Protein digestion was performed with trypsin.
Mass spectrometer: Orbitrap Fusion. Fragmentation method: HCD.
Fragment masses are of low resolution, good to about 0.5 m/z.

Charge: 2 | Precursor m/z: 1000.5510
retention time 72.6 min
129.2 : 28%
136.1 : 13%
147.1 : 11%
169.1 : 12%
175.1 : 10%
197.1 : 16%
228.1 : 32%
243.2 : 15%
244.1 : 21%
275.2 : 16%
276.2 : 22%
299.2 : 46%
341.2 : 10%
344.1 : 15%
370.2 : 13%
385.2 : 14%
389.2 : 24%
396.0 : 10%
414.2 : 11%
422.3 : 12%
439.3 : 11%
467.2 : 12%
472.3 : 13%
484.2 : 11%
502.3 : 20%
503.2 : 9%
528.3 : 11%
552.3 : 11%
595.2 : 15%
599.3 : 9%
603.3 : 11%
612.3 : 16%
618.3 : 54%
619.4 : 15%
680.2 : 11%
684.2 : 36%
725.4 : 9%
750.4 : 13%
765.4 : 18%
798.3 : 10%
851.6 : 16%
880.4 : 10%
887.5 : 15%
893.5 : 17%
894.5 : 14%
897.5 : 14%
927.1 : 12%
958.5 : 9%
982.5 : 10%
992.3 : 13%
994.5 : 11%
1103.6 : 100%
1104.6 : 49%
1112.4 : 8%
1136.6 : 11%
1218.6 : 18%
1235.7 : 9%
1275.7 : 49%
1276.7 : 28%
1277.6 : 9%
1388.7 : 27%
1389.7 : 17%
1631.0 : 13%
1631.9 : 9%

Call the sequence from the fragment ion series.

The precursor is at m/z 1000.5510, its charge is 2+, and its neutral mass is 1999.087 Da.

We read the y series from the C-terminus, starting from water plus a proton (19.018):
y1 147.1: +128.1 = K/Q
y2 275.2: +128.1 = K/Q
y3 422.3: +147.1 = F
y5 618.3: +196.0 = perhaps P + V (order unknown)
y? 893.5: +275.2 = perhaps F + K/Q, or K/Q + M(+15.99) (order unknown)
y? 1103.6: +210.1 = perhaps L/I + P (order unknown)
y? 1218.6: +115.0 = D
y? 1275.7: +57.1 = G
y? 1388.7: +113.0 = L/I
Last y ion to whole peptide (MH+): 611.4 = unidentified residues

b series, read from the N-terminus, beginning at a proton (1.007):
b2 228.1: +227.1 = perhaps A + R, or K/Q + V, or L/I + N (order unknown)
b3 299.2: +71.1 = A
b4 370.2: +71.0 = A
b5 484.2: +114.0 = N
b6 612.3: +128.1 = K/Q
b7 725.4: +113.1 = L/I
b9 897.5: +172.1 = perhaps A + T, or D + G (order unknown)
b10 994.5: +97.0 = P
b? 1235.7: +241.2 = perhaps K/Q + L/I (order unknown)

b 994.5 plus y 893.5 differs from the neutral mass plus two protons by 113.1 = L/I
b 1235.7 plus y 893.5 differs from the neutral mass plus two protons by 128.1 = perhaps K/Q, or A + G (order unknown)
b 1235.7 plus y 618.3 differs from the neutral mass plus two protons by 147.1 = F

Partial sequence: [227.1 Da]AAN(K/Q)LGDPL[128.1 Da]F[196.0 Da]F(K/Q)(K/Q). L stands for leucine or isoleucine, which have the same mass.

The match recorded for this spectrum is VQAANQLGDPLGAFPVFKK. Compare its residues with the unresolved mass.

227.1 Da is VQ, whose residues add up to 227.127.
128.1 Da is GA, whose residues add up to 128.059.
196.0 Da is PV, whose residues add up to 196.121.
Peptide mass: 1999.089 Da (calculated).

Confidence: very strong, 99%
Labelled peaks:
147.1: y1
275.2: y2
422.3: y3
618.3: y5
893.5: y8
1103.6: y10
552.3: y10^2
1218.6: y11
1275.7: y12
1388.7: y13
851.6: y16^2
228.1: b2
299.2: b3
370.2: b4
484.2: b5
612.3: b6
725.4: b7
897.5: b9
994.5: b10
1235.7: b13
467.2: b5-NH3
595.2: b6-NH3
880.4: b9-NH3
1136.6: a12
765.4: b8-NH3 or y6
619.4: y5 M+1
1104.6: y10 M+1
1276.7: y12 M+1
1389.7: y13 M+1